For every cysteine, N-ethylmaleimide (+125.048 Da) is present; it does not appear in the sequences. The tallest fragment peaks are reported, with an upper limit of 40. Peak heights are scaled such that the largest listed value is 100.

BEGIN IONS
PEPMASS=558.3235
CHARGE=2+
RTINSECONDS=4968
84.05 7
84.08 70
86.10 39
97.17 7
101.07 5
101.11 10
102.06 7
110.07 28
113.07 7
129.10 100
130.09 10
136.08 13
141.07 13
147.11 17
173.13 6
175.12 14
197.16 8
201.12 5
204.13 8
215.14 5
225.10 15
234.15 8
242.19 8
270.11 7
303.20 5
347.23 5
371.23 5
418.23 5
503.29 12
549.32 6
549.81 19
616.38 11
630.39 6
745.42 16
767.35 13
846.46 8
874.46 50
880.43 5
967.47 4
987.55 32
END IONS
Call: KLEELSQLR (confidence 99%)
Theoretical neutral mass: 1114.6346 Da
Mass error: -1.9 ppm
Matched intensity: 50%
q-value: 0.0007
Protein: Golgi microtubule-associated protein, isoform D (Gmap, A0A4D6K5M0)
Position in protein: 698-706
Observed mass: 1114.632 Da
Order not fixed by the main ion series: S6-L8
Fragment annotation: immonium E-H2O = 84.05, immonium K-NH3 = 84.08, immonium L/I = 86.10, immonium Q = 101.07, a1 = 101.11, immonium E = 102.06, y1 = 175.12, b2 = 242.19, b3 = 371.23, y4 = 503.29, precursor-H2O^2+ = 549.32, precursor-NH3^2+ = 549.81, y5 = 616.38, y6 = 745.42, y7 = 874.46, y8 = 987.55

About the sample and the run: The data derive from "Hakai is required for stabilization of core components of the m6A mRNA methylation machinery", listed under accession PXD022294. Taxonomy: Drosophila melanogaster. Recorded for this sample: strain: S2R+; material: cells; genotype: control knockdown (lacZ dsRNA). Peptides were generated by digestion with trypsin. Fragmentation: HCD; instrument: Q Exactive Plus.